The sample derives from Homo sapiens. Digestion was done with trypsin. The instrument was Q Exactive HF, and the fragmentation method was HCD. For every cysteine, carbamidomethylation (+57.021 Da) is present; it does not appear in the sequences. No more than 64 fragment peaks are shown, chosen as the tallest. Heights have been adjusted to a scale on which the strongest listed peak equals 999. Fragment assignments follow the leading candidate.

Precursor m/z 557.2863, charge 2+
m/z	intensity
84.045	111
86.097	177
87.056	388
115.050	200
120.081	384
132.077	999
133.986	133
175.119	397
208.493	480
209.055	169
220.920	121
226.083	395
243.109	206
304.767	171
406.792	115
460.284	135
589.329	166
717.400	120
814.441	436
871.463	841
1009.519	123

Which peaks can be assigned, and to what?
175.12 → y1 +R
460.28 → y4 +SVV
589.33 → y5 +E
814.44 → y7 +PQ
871.46 → y8 +G
243.11 → b2 +NQ
226.08 → b2-NH3
87.06 → a1
84.05 → immonium E-H2O

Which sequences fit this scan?
NQGPQESVVR
Match confidence: 0.99